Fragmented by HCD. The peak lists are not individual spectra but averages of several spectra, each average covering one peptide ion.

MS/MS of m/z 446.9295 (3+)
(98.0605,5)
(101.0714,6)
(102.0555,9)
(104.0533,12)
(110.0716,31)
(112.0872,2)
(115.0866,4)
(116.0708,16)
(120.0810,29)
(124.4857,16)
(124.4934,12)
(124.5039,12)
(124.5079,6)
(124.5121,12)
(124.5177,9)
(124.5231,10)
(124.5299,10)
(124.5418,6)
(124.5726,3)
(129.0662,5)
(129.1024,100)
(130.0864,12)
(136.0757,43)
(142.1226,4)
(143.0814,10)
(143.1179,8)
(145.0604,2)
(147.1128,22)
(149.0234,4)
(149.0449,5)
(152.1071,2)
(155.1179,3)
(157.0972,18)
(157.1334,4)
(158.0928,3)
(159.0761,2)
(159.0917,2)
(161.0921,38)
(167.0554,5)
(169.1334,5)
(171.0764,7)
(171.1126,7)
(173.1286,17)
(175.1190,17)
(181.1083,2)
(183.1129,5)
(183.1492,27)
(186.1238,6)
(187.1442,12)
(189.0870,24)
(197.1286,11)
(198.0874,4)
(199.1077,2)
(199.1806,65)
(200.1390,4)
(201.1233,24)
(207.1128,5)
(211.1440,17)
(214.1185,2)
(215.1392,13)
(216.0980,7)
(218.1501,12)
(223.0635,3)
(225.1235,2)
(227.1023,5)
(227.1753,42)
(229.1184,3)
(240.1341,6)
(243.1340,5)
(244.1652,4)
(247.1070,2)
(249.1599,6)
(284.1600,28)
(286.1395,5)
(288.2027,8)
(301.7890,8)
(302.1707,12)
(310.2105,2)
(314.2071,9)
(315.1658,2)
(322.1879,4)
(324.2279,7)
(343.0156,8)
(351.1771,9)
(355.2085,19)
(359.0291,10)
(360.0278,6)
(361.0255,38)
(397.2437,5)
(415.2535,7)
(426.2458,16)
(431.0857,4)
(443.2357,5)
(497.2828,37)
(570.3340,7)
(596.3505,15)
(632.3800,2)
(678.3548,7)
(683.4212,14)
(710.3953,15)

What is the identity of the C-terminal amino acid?
Lysine, i.e. K.

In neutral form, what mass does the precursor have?
It comes to 1337.767 Da, via (m/z − 1.00728) × 3.

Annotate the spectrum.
{"147.1128": "y1", "218.1501": "y2", "355.2085": "y3", "426.2458": "y4", "497.2828": "y5", "596.3505": "y6", "710.3953": "y7", "189.0870": "b2", "302.1707": "b3", "415.2535": "b4", "129.1024": "y1-18", "130.0864": "y1-17", "200.1390": "y2-18", "201.1233": "y2-17", "171.0764": "b2-18", "284.1600": "b3-18", "397.2437": "b4-18", "161.0921": "a2", "314.2071": "int(SLL)", "315.1658": "int(TNV)", "351.1771": "int(AAHA)", "110.0716": "immonium H"}

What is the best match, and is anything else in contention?
TSLLLTNVAAHAK
Confidence in the match: almost certain, 99%

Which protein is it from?
D-xylose-binding periplasmic protein (xylF, P37387), residues 12 to 24.

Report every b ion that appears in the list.
b2, b3 and b4.